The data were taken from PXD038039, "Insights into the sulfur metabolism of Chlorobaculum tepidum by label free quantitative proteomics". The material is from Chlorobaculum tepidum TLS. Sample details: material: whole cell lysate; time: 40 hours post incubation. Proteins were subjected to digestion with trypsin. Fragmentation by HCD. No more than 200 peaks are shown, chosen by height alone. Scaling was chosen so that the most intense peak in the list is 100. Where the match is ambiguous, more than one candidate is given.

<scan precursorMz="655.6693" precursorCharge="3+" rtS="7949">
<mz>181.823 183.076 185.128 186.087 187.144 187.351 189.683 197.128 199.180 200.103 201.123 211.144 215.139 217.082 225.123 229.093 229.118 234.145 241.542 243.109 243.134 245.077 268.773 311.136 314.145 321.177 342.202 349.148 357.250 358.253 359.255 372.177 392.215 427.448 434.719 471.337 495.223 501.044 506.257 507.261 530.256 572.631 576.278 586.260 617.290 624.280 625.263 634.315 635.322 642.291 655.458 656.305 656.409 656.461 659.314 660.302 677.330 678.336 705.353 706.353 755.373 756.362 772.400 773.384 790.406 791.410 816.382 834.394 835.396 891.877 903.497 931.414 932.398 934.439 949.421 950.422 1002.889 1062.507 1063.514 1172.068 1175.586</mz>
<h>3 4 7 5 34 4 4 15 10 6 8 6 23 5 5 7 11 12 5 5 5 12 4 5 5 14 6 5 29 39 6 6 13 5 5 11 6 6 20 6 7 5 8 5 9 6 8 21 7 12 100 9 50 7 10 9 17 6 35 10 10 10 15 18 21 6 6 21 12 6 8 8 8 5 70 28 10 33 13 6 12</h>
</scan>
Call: TLNNSFIILDEAQNASSK
Estimated probability: 0.99
Runners-up: none found
Chemical formula: C84H137N23O31
Calculated monoisotopic mass: 1963.9851 Da
Mass error: +0.5 ppm
Cleavages seen: 13 of 17
Residues whose order the peaks leave open: T1-L2, N3-S5, S17-K18
Peak assignments: 186.087 -> internal NA, 187.144 -> a2, 197.128 -> b2-H2O, 200.103 -> internal AQ, 201.123 -> internal LD-CO, 215.139 -> b2, 217.082 -> internal DE-CO, 229.093 -> internal NN, 229.118 -> internal LD, 234.145 -> y2, 243.109 -> internal QN, 245.077 -> internal DE, 314.145 -> internal AQN, 321.177 -> y3, 342.202 -> internal ILD, 349.148 -> internal NSF, 392.215 -> y4, 506.257 -> y5, 507.261 -> y5 13C, 530.256 -> b5, 617.290 -> y6-NH3, 634.315 -> y6, 635.322 -> y6 13C, 659.314 -> b6-H2O, 660.302 -> b6-NH3, 677.330 -> b6, 678.336 -> b6 13C, 705.353 -> y7, 706.353 -> y7 13C, 772.400 -> b7-H2O, 773.384 -> b7-NH3, 790.406 -> b7, 791.410 -> b7 13C, 816.382 -> y8-H2O, 834.394 -> y8, 835.396 -> y8 13C, 903.497 -> b8, 931.414 -> y9-H2O, 932.398 -> y9-NH3, 949.421 -> y9, 950.422 -> y9 13C, 1062.507 -> y10, 1063.514 -> y10 13C, 1175.586 -> y11